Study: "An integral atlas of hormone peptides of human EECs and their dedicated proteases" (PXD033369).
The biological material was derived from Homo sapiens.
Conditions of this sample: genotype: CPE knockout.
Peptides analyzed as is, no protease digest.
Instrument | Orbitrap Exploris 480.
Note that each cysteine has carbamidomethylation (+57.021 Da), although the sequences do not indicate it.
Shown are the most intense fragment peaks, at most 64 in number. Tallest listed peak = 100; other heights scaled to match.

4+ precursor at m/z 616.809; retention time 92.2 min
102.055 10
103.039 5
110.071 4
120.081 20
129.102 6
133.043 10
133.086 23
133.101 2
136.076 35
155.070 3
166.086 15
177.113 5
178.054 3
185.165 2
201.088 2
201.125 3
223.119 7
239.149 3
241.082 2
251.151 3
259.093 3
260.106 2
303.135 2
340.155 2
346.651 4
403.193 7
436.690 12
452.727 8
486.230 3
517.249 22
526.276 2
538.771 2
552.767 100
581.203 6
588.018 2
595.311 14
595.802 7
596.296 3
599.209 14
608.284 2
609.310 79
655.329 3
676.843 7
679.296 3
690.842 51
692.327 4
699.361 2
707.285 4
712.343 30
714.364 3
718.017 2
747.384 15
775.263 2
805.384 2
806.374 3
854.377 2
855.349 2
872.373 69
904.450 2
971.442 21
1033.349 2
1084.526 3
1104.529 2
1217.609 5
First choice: HLCGSHLVEALYLVCGERGFF - highly likely
Cleavages seen: 14 of 20 | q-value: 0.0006
Annotated peaks:
552.767: b10++
609.310: b11++
872.373: y7+
690.842: b12++
136.076: imm(Y)
712.343: y6+
517.249: b9++
971.442: y8+
120.081: imm(F)
747.384: b13++
166.086: y1+
436.690: y7++
102.055: imm(E)
133.043: imm(C(cam))
452.727: b8++
403.193: b7++
1217.609: b11+
110.071: imm(H)
346.651: b6++
486.230: y8++
1084.526: y9+
251.151: b2+
1104.529: b10+
805.384: b7+
526.276: y4+
855.349: y7-NH3+
904.450: b8+
718.017: b19+++
201.088: internal EA
260.106: internal VC